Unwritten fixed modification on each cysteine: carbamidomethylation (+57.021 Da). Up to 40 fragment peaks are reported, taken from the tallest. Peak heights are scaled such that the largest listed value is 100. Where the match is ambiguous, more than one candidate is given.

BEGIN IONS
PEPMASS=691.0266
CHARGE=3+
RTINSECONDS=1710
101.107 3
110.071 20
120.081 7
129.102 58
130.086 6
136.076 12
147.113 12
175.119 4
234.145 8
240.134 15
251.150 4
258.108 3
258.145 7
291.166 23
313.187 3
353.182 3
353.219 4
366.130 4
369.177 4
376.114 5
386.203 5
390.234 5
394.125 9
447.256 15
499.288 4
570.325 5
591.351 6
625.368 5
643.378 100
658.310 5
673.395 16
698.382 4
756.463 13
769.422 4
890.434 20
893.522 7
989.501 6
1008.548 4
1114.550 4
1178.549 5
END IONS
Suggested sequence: KEQLAQAM[Oxidation]FDHIPVGVGSK, 0.99
Mods: oxidation on M8 | Formula: C91H147N25O28S | Theoretical neutral mass: 2070.0568 Da | Mass error: +0.6 ppm | Share of listed intensity explained: 81% | Backbone bonds with an ion: 15 of 18 | Protein match: RNA-splicing ligase RtcB homolog (RTCB, Q9Y3I0) | Taxon: Homo sapiens | Observed mass: 2070.058 Da
Explained peaks:
| m/z | ion |
|---|---|
| 147.113 | y1 |
| 234.145 | y2 |
| 291.166 | y3 |
| 390.234 | y4 |
| 447.256 | y5 |
| 643.378 | y7 |
| 756.463 | y8 |
| 893.522 | y9 |
| 1008.548 | y10 |
| 258.145 | b2 |
| 386.203 | b3 |
| 499.288 | b4 |
| 570.325 | b5 |
| 698.382 | b6 |
| 769.422 | b7 |
| 1178.549 | b10 |
| 658.310 | b11++ |
| 129.102 | y1-H2O |
| 130.086 | y1-NH3 |
| 625.368 | y7-H2O |
| 313.187 | y7-H2O++ |
| 240.134 | b2-H2O |
| 369.177 | b3-NH3 |
| 1114.550 | b10-CH4SO |
| 101.107 | a1 |
| 251.150 | internal-HI |
| 258.108 | internal-EQ |
| 353.219 | internal-PVGV |
| 110.071 | imm(H) |
| 120.081 | imm(F) |

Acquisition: The sample was taken from Homo sapiens. Sample details: clinical group: histologically normal; time: adult; material: B cells; extract: basic reversed-phase peptide fractionation; method: basic reversed-phase fractionation, LTQ Orbitrap Velos; fraction: 02. Spectra were acquired by HCD fragmentation.